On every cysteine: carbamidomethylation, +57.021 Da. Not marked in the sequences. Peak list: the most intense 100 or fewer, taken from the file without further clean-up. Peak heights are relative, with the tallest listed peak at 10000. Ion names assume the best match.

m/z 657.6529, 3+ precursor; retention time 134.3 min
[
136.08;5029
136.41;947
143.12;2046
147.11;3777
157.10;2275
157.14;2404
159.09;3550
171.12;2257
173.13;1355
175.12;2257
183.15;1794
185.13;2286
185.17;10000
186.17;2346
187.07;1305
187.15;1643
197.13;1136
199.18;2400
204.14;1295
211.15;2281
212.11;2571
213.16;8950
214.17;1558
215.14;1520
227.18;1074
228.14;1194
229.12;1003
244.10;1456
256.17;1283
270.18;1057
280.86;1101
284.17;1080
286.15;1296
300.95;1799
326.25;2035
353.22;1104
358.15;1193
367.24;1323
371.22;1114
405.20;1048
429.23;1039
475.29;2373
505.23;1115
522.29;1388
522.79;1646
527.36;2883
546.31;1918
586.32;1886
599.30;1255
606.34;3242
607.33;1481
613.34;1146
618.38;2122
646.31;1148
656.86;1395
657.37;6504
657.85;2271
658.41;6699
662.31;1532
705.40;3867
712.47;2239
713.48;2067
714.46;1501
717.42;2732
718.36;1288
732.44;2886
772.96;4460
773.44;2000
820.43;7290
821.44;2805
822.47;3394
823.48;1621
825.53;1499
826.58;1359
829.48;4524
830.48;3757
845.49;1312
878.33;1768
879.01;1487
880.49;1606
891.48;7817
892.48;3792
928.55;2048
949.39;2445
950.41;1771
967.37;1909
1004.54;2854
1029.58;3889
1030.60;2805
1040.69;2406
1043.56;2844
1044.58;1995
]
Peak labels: y1 = 147.11; y4 = 475.29; y5 = 606.34; y6 = 705.40; y7 = 820.43; y8 = 891.48; y9 = 1004.54; b2 = 187.07; b9 = 967.37; b8-H2O = 878.33; b9-H2O = 949.39; internal ALA = 256.17; imm Y = 136.08; imm W = 159.09; y7+i = 821.44; y8+i = 892.48
Peptide: EGTYDGSWALADVMSQLK [90%]
PTMs: none
Elemental formula: C86H131N21O30S
Monoisotopic mass: 1969.9091 Da
Backbone bonds with an ion: 8 of 17
From protein: Probable ATP-dependent RNA helicase DDX27 (DDX27, Q96GQ7)
Measured neutral mass: 1969.937 Da
Residues the ladder does not order: E1-G2, T3-A9, S15-L17

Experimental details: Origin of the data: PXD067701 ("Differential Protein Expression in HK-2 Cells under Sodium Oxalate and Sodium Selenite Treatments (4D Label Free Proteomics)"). The sample originates from Homo sapiens. Recorded for this sample: strain: HK-2; material: cells. Enzyme used for proteolysis: trypsin. Instrument: Q Exactive, HCD.